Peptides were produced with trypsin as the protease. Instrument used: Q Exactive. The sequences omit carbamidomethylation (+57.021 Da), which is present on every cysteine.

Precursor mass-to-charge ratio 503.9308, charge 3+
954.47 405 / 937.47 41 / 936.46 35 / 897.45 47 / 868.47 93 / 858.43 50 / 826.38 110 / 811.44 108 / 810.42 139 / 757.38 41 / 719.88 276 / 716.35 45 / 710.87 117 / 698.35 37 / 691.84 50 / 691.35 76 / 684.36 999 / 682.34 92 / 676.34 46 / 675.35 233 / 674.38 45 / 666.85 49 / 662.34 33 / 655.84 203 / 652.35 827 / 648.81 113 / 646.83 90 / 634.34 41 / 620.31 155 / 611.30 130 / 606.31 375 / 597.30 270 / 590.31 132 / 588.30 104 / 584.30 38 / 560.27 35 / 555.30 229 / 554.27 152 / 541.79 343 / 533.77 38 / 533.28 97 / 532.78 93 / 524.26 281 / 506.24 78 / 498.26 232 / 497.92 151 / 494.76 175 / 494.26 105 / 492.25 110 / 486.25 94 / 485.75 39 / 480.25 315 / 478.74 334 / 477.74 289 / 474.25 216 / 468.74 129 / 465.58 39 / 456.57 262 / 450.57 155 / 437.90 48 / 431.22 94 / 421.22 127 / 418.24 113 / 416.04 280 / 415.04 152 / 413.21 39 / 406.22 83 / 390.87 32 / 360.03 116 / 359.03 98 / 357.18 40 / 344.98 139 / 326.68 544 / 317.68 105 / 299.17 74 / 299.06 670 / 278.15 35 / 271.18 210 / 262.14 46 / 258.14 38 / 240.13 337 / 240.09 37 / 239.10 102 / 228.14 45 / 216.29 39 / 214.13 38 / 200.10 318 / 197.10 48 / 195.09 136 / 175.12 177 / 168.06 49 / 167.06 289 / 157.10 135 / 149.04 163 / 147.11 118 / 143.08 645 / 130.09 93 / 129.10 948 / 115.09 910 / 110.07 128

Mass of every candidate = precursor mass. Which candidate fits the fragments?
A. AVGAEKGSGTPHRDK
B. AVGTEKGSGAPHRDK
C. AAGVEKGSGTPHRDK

AAGVEKGSGTPHRDK, choice C. b and y ions matched to peaks: 19 for A, 11 for B and 22 for C.

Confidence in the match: very strong
Labelled peaks:
ion	m/z
Imm-H	110.07
a2	115.09
y1-H2O	129.10
y1-NH3	130.09
b2	143.08
y1	147.11
int GV	157.10
b3	200.10
int AGV	228.14
int EK-H2O	240.13
int EK	258.14
y2	262.14
a4	271.18
y4²⁺	278.15
b4	299.17
y5-H2O²⁺	317.68
y5²⁺	326.68
int AGVE	357.18
y3	418.24
y13³⁺	456.57
y9-H2O²⁺	468.74
y9²⁺	477.74
y14³⁺	480.25
precursor-H2O³⁺	497.92
precursor-NH3³⁺	498.26
int PHRD	506.24
y10-H2O²⁺	532.78
y10-NH3²⁺	533.28
y10²⁺	541.79
y4	555.30
y11-H2O²⁺	597.30
y11²⁺	606.31
y5-H2O	634.34
y5	652.35
y12²⁺	655.84
y13-H2O²⁺	675.35
b14²⁺	682.34
y13²⁺	684.36
y14-H2O²⁺	710.87
y14²⁺	719.88
b9	757.38
y7	810.42
b10	858.43
y8	897.45
y9-H2O	936.46
b11-H2O	937.47
y9	954.47